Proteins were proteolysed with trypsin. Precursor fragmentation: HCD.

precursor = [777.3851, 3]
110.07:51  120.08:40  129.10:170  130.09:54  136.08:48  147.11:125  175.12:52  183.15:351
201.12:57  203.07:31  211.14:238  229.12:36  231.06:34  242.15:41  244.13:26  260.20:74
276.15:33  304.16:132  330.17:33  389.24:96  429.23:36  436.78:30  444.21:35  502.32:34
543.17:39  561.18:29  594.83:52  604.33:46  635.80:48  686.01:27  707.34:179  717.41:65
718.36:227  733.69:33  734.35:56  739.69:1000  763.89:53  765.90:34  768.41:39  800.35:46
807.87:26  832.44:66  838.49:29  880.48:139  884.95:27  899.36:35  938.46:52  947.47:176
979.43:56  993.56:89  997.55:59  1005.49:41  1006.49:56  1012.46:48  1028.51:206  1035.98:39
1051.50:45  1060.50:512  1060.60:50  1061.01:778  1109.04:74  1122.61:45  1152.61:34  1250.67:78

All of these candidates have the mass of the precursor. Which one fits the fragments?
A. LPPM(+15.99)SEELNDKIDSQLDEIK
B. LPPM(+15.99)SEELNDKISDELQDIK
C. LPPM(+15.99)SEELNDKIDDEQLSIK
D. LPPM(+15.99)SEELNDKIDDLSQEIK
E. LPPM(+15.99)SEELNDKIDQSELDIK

D
Per candidate, the matched b and y ions number 14 for A, 12 for B, 14 for C, 16 for D and 13 for E.

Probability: 99%
Peak labels: 129.10 y1-18; 130.09 y1-17; 147.11 y1; 183.15 a2; 211.14 b2; 260.20 y2; 389.24 y3; 444.21 internal DLSQ; 594.83 y10^2+; 604.33 y5; 635.80 b11^2+; 707.34 y18^3+; 717.41 y6; 739.69 y19^3+; 765.90 y13^2+; 800.35 b7; 832.44 y7; 938.46 y16^2+; 947.47 y8; 1028.51 y18-64^2+; 1035.98 b18^2+; 1051.50 y18-18^2+; 1060.50 y18^2+; 1061.01 y18^2+ isotope; 1109.04 y19^2+